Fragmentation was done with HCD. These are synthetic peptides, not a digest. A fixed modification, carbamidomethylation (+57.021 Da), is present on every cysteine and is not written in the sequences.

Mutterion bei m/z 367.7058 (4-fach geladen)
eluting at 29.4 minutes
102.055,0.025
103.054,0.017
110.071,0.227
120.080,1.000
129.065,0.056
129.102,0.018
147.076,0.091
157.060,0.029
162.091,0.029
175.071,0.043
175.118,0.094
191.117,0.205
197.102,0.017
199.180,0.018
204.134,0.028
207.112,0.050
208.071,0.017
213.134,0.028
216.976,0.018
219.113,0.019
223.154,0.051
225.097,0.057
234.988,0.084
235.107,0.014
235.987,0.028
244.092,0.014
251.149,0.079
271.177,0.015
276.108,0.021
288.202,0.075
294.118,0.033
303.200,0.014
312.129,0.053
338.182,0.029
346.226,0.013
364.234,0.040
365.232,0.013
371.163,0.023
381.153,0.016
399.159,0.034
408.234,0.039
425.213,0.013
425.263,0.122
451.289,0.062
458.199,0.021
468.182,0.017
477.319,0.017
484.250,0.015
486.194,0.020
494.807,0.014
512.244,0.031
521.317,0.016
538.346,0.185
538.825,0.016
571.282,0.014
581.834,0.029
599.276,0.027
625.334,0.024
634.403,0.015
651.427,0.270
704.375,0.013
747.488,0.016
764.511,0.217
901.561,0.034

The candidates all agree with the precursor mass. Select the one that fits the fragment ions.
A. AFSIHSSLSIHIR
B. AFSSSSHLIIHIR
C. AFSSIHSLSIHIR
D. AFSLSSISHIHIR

Chosen: B (AFSSSSHLIIHIR). Per candidate, the matched b and y ions number 7 for A, 12 for B, 7 for C and 7 for D.

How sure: high
Peak labels:
immonium H 110.071
immonium F 120.080
int. SS-CO 147.076
int. SS-H2O 157.060
int. SS 175.071
y1 175.118
a2 191.117
int. SH-CO 197.102
int. FS-CO 207.112
y3^2 213.134
b2 219.113
int. HL-CO 223.154
int. SH 225.097
int. FS 235.107
int. HL 251.149
y2-NH3 271.177
y2 288.202
int. SSH-H2O 294.118
int. SSH 312.129
int. SHL 338.182
int. HLI 364.234
int. SSSH 399.159
y3-NH3 408.234
int. SSHL 425.213
y3 425.263
y7^2 451.289
int. HLII 477.319
y8^2 494.807
y4-NH3 521.317
y4 538.346
y10^2 581.834
y5-NH3 634.403
y5 651.427
y6-NH3 747.488
y6 764.511
y7 901.561